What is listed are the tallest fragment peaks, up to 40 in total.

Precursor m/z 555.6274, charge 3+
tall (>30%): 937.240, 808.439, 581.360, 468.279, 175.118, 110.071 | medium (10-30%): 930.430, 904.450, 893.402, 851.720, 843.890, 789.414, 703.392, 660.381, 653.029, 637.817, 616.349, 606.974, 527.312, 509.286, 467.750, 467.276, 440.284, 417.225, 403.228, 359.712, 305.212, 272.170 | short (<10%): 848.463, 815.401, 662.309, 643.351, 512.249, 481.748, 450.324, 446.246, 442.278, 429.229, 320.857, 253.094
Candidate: [TMTpro]-YLHDESGLNR[Deamidated]R
ID confidence: likely
Alternatives: [TMTpro]-YLHDESGLN[Deamidated]RR - unlikely
The doubt is over which residue is modified.
From protein: Septin-2 (SEPTIN2, Q15019) | Protein's organism: Homo sapiens | Precursor neutral mass: 1663.860 Da
Fragment annotation, assuming the first:
imm. H: 110.071
y1: 175.118
int HD: 253.094
whole tag: 305.212
b3 2+: 359.712
b4 2+: 417.225
a1: 440.284
y3: 446.246
b1: 468.279
b5 2+: 481.748
b2: 581.360
y5: 616.349
y6: 703.392
y7-NH3: 815.401
y8-NH3: 930.430

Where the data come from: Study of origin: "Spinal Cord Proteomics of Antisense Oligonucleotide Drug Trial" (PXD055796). The sample is from Homo sapiens. Sample conditions: run type: fraction series; material: spinal cord tissue; extract: high-pH reversed-phase peptide fraction; fraction: 56. Digestion protease: trypsin. Spectra were recorded on Orbitrap Astral using HCD fragmentation.